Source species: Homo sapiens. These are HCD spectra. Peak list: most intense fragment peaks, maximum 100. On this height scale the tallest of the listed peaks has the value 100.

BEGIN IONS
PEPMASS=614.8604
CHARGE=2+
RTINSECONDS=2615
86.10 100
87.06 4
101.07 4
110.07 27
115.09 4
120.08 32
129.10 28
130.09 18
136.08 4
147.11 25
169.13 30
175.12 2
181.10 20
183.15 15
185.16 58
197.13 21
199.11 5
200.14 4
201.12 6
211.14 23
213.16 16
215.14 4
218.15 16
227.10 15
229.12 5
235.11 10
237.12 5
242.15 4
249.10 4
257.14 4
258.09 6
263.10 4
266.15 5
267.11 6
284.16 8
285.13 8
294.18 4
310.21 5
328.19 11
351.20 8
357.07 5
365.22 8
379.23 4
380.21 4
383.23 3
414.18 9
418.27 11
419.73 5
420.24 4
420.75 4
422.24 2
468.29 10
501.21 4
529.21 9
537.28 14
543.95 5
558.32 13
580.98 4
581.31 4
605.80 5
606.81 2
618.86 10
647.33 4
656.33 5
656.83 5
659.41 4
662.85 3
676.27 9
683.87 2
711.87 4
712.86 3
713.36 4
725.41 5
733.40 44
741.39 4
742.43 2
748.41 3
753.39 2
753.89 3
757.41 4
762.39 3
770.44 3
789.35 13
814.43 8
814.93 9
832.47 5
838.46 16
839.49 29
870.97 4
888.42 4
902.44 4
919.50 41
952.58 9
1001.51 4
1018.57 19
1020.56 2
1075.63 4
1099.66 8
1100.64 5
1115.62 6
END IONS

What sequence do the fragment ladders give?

The precursor sits at m/z 614.8604 with charge 2+, so the neutral mass is 1227.706 Da.

Series: y; read from: C-terminus; start: water plus a proton (19.018):
y1 147.11: +128.09 = K
y2 294.18: +147.07 = F
y3 351.20: +57.02 = G
y4 537.28: +186.08 = W
y6 733.40: +196.12 = a gap that could be P + V
y7 832.47: +99.07 = V
y8 919.50: +87.03 = S
y9 1018.57: +99.07 = V
y10 1115.62: +97.05 = P
Gap between the last y ion and the whole peptide (MH+): 113.09 = L/I

b ladder as read from the N-terminus, with a proton (1.007) as the base:
b2 211.14: +210.13 = a gap that could be L/I + P
b3 310.21: +99.07 = V

Reading, N- to C-terminus: LPVSV[gap 196.12]WGFK (unresolved stretches are given as masses). Any L could be I.

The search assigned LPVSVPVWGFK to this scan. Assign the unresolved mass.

- PV: calculated 196.121, observed 196.12
Total: 1227.702 Da calculated, 1227.706 Da from the precursor.

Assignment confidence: very strong, 99%
Ion assignments: 86.10 = Imm-L/I, 120.08 = Imm-F, 129.10 = y1-H2O, 130.09 = y1-NH3, 147.11 = y1, 183.15 = a2, 211.14 = b2, 266.15 = int(PVS-H2O), 284.16 = int(PVS), 294.18 = y2, 310.21 = b3, 351.20 = y3, 379.23 = b4-H2O, 537.28 = y4, 558.32 = y10²⁺, 733.40 = y6, 832.47 = y7, 919.50 = y8, 1018.57 = y9, 1115.62 = y10